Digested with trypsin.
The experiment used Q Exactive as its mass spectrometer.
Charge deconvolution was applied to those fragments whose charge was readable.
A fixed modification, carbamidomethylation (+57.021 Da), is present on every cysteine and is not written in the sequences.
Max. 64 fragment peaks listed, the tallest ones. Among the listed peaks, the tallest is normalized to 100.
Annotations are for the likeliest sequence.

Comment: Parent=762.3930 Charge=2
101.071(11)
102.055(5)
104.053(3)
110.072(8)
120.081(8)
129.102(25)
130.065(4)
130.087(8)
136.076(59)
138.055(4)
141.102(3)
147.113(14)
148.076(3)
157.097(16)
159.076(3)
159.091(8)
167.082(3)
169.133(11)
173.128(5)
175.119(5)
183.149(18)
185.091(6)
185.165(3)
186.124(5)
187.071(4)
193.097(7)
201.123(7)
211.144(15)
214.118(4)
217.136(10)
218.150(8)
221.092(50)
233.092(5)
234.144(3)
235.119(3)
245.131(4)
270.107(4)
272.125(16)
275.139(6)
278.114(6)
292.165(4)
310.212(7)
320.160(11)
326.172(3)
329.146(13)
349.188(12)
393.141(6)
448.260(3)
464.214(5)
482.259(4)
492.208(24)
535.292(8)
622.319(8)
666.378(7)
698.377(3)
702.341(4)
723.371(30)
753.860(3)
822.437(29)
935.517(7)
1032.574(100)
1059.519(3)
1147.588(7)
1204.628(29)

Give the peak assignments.
* 147.113 = y1
* 218.150 = y2
* 349.188 = y3
* 448.260 = y4
* 535.292 = y5
* 622.319 = y6
* 723.371 = y7
* 822.437 = y8
* 935.517 = y9
* 1032.574 = y10
* 1147.588 = y11
* 1204.628 = y12
* 221.092 = b2
* 320.160 = b3
* 492.208 = b5
* 702.341 = b7
* 129.102 = y1-H2O
* 130.087 = y1-NH3
* 201.123 = y2-NH3
* 193.097 = a2
* 292.165 = a3
* 464.214 = a5
* 157.097 = int. GV
* 183.149 = int. PI-CO
* 211.144 = int. PI
* 214.118 = int. GVG
* 270.107 = int. GDP
* 272.125 = int. VGD
* 310.212 = int. PIV
* 326.172 = int. DPI
* 329.146 = int. GVGD
* 104.053 = imm. M
* 136.076 = imm. Y

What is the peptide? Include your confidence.
YGVGDPIVTSSVMAK (prob. 0.99)

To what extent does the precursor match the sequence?
The deviation from the calculated m/z of 762.3923 is +0.9 ppm.

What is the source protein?
Titin isoform X1 (ttn.2, A0AC58GHF7), residues 18167 to 18181.